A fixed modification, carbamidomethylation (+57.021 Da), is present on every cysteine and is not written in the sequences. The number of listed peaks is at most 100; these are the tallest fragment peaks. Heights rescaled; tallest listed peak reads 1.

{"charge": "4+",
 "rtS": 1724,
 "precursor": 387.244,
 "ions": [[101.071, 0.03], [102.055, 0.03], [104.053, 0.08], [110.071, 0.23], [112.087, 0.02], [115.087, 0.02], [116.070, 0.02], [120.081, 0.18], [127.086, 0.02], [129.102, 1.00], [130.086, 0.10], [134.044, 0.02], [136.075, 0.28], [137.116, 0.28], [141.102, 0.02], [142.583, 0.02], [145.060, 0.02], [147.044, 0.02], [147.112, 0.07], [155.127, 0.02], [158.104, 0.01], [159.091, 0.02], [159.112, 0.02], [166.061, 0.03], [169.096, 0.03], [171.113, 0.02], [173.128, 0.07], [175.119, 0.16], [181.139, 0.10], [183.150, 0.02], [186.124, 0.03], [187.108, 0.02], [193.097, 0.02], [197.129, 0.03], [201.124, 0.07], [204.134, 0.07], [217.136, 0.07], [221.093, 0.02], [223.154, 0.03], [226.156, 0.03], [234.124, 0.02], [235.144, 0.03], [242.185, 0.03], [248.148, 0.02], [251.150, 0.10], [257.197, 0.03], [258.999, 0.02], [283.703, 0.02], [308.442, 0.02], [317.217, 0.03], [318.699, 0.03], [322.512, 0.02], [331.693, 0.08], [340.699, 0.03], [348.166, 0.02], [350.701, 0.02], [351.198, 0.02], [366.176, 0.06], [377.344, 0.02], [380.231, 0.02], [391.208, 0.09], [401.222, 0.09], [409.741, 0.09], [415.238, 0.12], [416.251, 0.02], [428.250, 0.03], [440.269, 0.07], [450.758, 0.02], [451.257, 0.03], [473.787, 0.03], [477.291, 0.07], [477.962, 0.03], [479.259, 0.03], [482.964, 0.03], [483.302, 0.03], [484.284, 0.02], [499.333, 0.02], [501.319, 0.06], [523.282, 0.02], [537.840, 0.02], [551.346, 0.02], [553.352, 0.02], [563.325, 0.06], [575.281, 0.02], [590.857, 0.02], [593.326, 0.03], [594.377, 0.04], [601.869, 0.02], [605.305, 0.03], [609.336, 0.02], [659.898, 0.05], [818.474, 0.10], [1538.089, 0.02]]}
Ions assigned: y1 at 147.11; y2 at 204.13; y3 at 317.22; y3++ at 159.11; y5 at 593.33; y7 at 818.47; y7++ at 409.74; y8++ at 473.79; y9++ at 537.84; y10++ at 594.38; y11++ at 659.90; y11+++ at 440.27; y12+++ at 482.96; y1-H2O at 129.10; y1-NH3 at 130.09; y2-H2O at 186.12; y2-NH3 at 187.11; y4-H2O at 428.25; internal KMLK at 501.32; imm E at 102.06; imm M at 104.05; imm F at 120.08; y12+++ iso1 at 483.30
Rank 1: VKMLKKPKFELGK
Estimated confidence: confident
Close rivals: n/a
Modified residues: none
Molecular formula: C73H128N18O16S
Backbone bonds with an ion: 10 of 12
Protein: Small ribosomal subunit protein eS1 (RPS3A, P61247)
Protein positions: 215-227
Organism: Homo sapiens
Order taken from the database: P7-K8, F9-E10

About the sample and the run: Sample origin: Homo sapiens. Experimental condition: material: cell lysate; method: SILAC, Q Exactive; silac pair: MCF-10A vs MCF-7. Proteolysis was carried out with trypsin. Fragmentation = HCD.